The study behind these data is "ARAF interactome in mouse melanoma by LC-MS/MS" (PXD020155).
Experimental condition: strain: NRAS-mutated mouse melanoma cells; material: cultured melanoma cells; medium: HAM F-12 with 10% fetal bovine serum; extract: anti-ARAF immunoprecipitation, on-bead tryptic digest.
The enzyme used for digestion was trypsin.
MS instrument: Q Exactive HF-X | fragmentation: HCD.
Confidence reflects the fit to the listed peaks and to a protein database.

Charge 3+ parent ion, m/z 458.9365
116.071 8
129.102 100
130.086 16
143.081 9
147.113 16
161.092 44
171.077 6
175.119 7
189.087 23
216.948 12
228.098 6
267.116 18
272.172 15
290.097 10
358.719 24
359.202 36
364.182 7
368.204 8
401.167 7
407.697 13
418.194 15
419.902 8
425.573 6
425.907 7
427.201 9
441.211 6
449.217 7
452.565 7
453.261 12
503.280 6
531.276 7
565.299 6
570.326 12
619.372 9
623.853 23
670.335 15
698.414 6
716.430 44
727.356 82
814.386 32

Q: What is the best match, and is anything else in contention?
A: KSSDIKPGLSSKK (firm)

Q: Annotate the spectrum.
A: {"y1": 147.11, "y6": 619.37, "y7": 716.43, "y7++": 358.72, "y12++": 623.85, "b4": 418.19, "b5": 531.28, "y1-H2O": 129.10, "y1-NH3": 130.09, "y7-H2O": 698.41, "b3-H2O++": 143.08, "b4-NH3": 401.17, "a5": 503.28, "parent-NH3+++": 453.26, "SSD internal": 290.10, "PGLSSK internal": 570.33}

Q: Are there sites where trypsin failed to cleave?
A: 2 skipped, after K1 and K12.

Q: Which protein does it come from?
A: FMR1-interacting protein NUFIP2 (Nufip2, Q5F2E7), residues 302 to 314.

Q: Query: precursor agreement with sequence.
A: The error is -0.1 ppm relative to the theoretical m/z of 458.9366.